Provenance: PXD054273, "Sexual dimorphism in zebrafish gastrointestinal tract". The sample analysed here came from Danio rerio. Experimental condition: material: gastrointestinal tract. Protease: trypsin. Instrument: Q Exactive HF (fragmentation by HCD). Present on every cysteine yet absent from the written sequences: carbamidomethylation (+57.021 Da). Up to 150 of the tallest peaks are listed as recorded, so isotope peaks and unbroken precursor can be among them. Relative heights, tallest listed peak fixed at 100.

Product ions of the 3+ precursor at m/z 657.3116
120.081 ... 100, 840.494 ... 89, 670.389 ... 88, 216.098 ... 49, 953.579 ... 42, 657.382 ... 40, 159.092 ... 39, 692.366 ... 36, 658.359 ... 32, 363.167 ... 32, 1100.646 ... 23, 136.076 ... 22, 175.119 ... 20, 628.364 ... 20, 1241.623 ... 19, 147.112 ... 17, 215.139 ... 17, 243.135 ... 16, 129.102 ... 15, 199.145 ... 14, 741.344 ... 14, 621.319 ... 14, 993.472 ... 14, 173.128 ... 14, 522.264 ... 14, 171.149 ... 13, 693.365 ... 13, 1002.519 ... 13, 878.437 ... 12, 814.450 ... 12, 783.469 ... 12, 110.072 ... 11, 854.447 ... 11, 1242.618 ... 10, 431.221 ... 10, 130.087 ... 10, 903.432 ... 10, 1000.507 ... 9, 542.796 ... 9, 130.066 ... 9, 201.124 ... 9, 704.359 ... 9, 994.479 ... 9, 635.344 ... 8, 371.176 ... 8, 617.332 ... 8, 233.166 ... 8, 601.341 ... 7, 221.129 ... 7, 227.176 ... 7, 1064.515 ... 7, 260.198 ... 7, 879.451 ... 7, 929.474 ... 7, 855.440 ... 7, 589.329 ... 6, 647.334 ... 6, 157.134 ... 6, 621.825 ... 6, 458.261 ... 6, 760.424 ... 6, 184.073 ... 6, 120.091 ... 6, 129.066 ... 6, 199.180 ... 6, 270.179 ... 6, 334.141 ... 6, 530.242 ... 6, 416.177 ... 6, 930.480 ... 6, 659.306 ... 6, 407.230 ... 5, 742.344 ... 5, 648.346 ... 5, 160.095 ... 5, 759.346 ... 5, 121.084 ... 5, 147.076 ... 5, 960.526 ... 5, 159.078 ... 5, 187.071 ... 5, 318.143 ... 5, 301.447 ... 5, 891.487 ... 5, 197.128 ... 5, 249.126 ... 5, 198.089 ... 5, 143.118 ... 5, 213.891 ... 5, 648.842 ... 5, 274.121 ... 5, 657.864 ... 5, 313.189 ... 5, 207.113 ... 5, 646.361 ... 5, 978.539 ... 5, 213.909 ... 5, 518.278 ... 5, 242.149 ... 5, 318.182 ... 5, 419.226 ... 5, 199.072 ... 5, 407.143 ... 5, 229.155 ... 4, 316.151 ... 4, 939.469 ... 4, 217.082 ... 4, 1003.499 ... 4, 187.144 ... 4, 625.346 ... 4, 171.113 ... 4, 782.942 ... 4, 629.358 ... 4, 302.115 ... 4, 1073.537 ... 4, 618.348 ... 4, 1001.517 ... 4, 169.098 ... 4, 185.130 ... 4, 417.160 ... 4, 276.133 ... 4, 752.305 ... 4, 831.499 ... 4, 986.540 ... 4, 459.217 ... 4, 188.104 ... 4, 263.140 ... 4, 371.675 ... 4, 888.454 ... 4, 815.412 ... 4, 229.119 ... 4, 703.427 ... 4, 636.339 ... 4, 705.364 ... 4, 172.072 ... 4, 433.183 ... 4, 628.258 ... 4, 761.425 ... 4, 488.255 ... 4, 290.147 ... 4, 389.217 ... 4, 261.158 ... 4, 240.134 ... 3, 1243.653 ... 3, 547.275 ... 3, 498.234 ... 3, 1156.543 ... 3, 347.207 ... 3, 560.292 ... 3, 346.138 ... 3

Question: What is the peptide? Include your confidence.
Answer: IETDAQTFADWGIDM(+15.99)LK [almost certain]

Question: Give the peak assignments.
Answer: 120.08 (immonium F) | 159.09 (immonium W) | 692.37 (y6) | 628.36 (y6-CH4SO) | 147.11 (y1) | 215.14 (a2) | 243.14 (b2) | 129.10 (y1-H2O) | 741.34 (b7-H2O) | 993.47 (y8) | 522.26 (y4) | 693.37 (y6 iso1) | 878.44 (y7) | 814.45 (y7-CH4SO) | 431.22 (y7-NH3 2+) | 130.09 (y1-NH3) | 1000.51 (y9-CH4SO) | 994.48 (y8 iso1) | 635.34 (y5) | 617.33 (y5-H2O) | 1064.52 (y9) | 260.20 (y2) | 929.47 (y8-CH4SO) | 458.26 (y4-CH4SO) | 334.14 (internal FAD) | 530.24 (b5) | 416.18 (internal TDAQ) | 930.48 (y8-CH4SO iso1) | 407.23 (y3) | 742.34 (b7-H2O iso1) | 160.10 (immonium W iso1) | 759.35 (b7) | 121.08 (immonium F iso1) | 1001.52 (y9-CH4SO iso1) | 417.16 (internal ETDA) | 459.22 (b4)

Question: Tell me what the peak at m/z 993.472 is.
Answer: Assignment for m/z 993.472: y8, i.e. the last 8 residues (DWGIDMLK), charge 1+.